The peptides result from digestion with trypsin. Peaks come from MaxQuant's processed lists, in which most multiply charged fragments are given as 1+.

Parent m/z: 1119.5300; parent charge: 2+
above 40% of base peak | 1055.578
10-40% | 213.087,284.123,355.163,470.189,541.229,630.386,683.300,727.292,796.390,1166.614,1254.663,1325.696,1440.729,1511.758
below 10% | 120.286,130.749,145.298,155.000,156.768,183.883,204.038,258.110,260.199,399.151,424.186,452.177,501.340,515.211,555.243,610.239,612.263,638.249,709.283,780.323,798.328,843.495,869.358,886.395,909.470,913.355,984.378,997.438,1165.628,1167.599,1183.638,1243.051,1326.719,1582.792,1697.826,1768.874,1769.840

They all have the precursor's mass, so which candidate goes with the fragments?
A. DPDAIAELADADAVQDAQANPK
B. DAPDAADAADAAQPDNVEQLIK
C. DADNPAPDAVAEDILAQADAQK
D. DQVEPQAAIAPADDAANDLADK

Answer: B
Matched b and y ions stand at 2 for A, 21 for B, 0 for C and 0 for D.

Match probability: 98%
What each peak is:
260.199: y2 +IK
501.340: y4 +QL
630.386: y5 +E
843.495: y7 +NV
1055.578: y9 +PD
1183.638: y10 +Q
1254.663: y11 +A
1325.696: y12 +A
1440.729: y13 +D
1511.758: y14 +A
1582.792: y15 +A
1697.826: y16 +D
1768.874: y17 +A
284.123: b3 +DAP
399.151: b4 +D
470.189: b5 +A
541.229: b6 +A
727.292: b8 +DA
798.328: b9 +A
913.355: b10 +D
984.378: b11 +A
1165.628: y10-H2O
1166.614: y10-NH3
452.177: b5-H2O
638.249: b7-H2O
709.283: b8-H2O
780.323: b9-H2O
213.087: internal PD
258.110: internal EQ
355.163: internal APDA
555.243: internal PDNVE
683.300: internal PDNVEQ